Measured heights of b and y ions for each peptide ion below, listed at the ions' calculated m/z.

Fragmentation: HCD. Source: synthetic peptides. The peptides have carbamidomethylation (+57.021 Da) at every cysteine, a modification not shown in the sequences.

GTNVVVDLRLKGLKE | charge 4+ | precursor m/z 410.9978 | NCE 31
148.060 / 9 y(1)
159.076 / 19 b(2)
273.119 / 8 b(3)
276.155 / 21 y(2)
319.547 / 36 y(8)+++
357.889 / 4 y(9)+++
372.188 / 7 b(4)
389.239 / 3 y(3)
390.912 / 21 y(10)+++
422.274 / 2 y(7)++
423.934 / 11 y(11)+++
446.261 / 11 y(4)
456.957 / 2 y(12)+++
471.256 / 2 b(5)
478.816 / 76 y(8)++
536.330 / 68 y(9)++
574.356 / 2 y(5)
585.864 / 100 y(10)++
635.398 / 77 y(11)++
683.414 / 1 b(13)++
684.932 / 4 y(12)++
687.440 / 2 y(6)
843.541 / 1 y(7)
956.625 / 2 y(8)
1071.652 / 4 y(9)

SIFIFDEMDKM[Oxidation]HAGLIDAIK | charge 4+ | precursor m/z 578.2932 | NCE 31
147.113 / 42 y(1)
201.123 / 73 b(2)
260.197 / 16 y(2)
331.234 / 26 y(3)
348.192 / 11 b(3)
446.261 / 13 y(4)
469.277 / 3 y(9)++
542.795 / 8 y(10)++
559.345 / 11 y(5)
568.276 / 10 y(15)+++
606.842 / 20 y(11)++
617.299 / 51 y(16)+++
654.994 / 22 y(17)+++
664.356 / 18 y(12)++
704.016 / 36 y(18)+++
729.451 / 37 y(7)
729.876 / 18 y(13)++
794.397 / 24 y(14)++
800.488 / 25 y(8)
851.911 / 45 y(15)++
852.414 / 51 b(7)
925.445 / 100 y(16)++
937.547 / 16 y(9)
981.987 / 7 y(17)++
1084.582 / 3 y(10)

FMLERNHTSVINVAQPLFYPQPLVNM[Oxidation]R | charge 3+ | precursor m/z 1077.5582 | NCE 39
175.119 / 21 y(1)
279.116 / 21 b(2)
392.200 / 6 b(3)
436.197 / 8 y(3)
464.727 / 32 b(7)++
515.250 / 42 b(8)++
558.766 / 90 b(9)++
608.301 / 74 b(10)++
664.843 / 32 b(11)++
677.344 / 14 b(5)
721.864 / 100 b(12)++
745.403 / 25 y(6)
771.398 / 29 b(13)++
791.387 / 16 b(6)
806.917 / 15 b(14)++
928.446 / 28 b(7)
970.514 / 35 y(8)
1029.493 / 10 b(8)
1116.526 / 6 b(9)
1133.577 / 13 y(9)
1215.594 / 15 b(10)
1280.646 / 6 y(10)
1328.678 / 8 b(11)
1442.721 / 11 b(12)
1490.782 / 7 y(12)
1541.789 / 6 b(13)
1612.826 / 11 b(14)
1740.885 / 10 b(15)

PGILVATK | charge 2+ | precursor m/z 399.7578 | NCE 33
147.113 / 43 y(1)
155.081 / 87 b(2)
248.160 / 50 y(2)
268.166 / 59 b(3)
319.198 / 61 y(3)
381.250 / 33 b(4)
418.266 / 39 y(4)
480.318 / 17 b(5)
531.350 / 49 y(5)
551.355 / 8 b(6)
644.434 / 25 y(6)
701.456 / 100 y(7)

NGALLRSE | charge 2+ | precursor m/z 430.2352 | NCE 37
148.060 / 5 y(1)
172.072 / 38 b(2)
235.092 / 8 y(2)
243.109 / 26 b(3)
309.184 / 3 y(5)++
356.193 / 1 b(4)
356.709 / 1 b(7)++
391.194 / 39 y(3)
504.278 / 100 y(4)
617.362 / 88 y(5)
688.399 / 24 y(6)
745.420 / 26 y(7)